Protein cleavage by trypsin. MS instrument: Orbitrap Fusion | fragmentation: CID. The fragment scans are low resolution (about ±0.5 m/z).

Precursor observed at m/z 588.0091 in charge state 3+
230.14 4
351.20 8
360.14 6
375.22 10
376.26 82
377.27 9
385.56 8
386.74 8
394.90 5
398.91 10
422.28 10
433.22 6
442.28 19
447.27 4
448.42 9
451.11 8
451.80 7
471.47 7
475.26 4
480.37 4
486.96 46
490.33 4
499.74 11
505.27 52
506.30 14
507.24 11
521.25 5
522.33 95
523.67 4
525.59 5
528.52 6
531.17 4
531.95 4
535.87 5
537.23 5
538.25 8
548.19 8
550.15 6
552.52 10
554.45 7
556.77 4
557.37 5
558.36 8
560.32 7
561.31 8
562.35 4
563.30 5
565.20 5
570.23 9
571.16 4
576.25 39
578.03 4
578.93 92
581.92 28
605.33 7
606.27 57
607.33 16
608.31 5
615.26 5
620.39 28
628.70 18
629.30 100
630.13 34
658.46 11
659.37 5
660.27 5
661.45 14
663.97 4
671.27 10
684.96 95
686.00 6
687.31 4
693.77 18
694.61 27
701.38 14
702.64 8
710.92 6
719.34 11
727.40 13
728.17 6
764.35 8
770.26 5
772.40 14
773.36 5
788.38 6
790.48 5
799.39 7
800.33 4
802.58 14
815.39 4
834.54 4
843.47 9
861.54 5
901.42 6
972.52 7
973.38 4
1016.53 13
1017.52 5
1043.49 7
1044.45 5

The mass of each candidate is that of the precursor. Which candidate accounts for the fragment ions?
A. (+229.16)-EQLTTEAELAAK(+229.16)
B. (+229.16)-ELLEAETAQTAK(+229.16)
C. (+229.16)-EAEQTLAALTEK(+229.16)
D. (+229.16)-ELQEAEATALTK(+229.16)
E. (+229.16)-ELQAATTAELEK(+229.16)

Candidate C.

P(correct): 0.99
What each peak is: 376.26: y_1; 377.27: y_1 M+1; 442.28: b_6-H2O^2+; 486.96: b_7^2+; 505.27: y_2; 506.30: y_2 M+1; 522.33: b_8^2+; 538.25: y_8^2+; 578.93: b_9^2+; 606.27: y_3; 607.33: y_3 M+1; 620.39: b_10-H2O^2+; 629.30: b_10^2+; 684.96: b_11-H2O^2+; 687.31: b_4; 701.38: y_4-H2O; 702.64: y_11^2+; 719.34: y_4; 772.40: y_5-H2O; 788.38: b_5; 790.48: y_5; 861.54: y_6; 901.42: b_6; 972.52: b_7; 973.38: b_7 M+1; 1043.49: b_8; 1044.45: b_8 M+1